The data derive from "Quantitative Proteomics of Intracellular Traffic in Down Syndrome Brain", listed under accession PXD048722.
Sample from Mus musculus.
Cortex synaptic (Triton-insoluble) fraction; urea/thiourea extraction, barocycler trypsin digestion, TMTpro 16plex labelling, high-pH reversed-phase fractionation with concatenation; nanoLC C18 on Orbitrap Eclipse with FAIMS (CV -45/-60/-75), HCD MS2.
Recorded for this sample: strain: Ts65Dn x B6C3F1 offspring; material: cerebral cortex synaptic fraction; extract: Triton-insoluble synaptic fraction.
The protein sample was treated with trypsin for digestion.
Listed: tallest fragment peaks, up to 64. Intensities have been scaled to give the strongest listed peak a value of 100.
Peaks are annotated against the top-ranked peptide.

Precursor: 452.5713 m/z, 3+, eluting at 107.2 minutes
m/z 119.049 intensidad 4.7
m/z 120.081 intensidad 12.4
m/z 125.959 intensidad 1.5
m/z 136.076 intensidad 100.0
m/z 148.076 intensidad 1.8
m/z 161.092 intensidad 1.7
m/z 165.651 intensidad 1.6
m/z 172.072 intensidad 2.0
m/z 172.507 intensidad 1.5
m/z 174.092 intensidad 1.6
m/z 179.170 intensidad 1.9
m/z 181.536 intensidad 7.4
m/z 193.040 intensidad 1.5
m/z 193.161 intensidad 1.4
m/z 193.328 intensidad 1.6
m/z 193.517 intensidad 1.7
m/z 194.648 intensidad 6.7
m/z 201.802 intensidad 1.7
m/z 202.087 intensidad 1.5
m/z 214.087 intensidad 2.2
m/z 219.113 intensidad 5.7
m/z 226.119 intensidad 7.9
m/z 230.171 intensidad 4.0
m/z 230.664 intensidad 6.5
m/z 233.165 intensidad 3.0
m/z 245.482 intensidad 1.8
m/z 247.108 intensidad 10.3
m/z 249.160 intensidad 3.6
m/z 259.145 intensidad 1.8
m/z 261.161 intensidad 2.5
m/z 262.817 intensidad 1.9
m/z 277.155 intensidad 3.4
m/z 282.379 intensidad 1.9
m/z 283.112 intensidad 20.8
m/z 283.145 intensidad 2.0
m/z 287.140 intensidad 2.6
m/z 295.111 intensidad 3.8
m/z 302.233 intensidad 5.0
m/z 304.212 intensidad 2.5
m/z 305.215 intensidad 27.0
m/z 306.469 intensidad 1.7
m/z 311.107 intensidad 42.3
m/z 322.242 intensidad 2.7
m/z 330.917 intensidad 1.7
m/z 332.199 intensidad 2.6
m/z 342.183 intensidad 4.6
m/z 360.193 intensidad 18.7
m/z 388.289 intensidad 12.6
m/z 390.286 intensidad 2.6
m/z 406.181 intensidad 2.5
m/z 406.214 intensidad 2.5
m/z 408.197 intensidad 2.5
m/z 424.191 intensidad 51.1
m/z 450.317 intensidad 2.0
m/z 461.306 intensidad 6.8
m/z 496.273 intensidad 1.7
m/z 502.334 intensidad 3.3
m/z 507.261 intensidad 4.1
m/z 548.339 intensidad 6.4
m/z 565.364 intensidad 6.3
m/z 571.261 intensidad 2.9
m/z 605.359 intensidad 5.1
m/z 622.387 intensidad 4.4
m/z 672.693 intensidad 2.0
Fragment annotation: y2 +NK[+304.2071] = 565.364, y3 +G = 622.387, b2 +M[+15.9949]Y = 311.107, b3 +L = 424.191, b4 +F = 571.261, y2-NH3 = 548.339, y3-NH3 = 605.359, b2-CH4SO = 247.108, b3-CH4SO = 360.193, b3-H2O = 406.181, b4-CH4SO = 507.261, a2 = 283.112, internal GN = 172.072, internal LF-CO = 233.165, internal YL-CO = 249.160, internal LF = 261.161, internal YL = 277.155, imm. F = 120.081, imm. Y = 136.076, intact tag = 305.215
Possible identities:
- M[+15.9949]YLFYGNK[+304.2071] (prob. 98%)
Modifications: oxidation on M1 and a TMTpro tag on K8; Calculated mass: 1354.6916 Da; Cleavages seen: 5 of 7; Protein: AP-2 complex subunit alpha-1 (Ap2a1, P17426); Protein's organism: Mus musculus; Neutral mass: 1354.692 Da; Stretches of unproven order: M1-Y2, N7-K8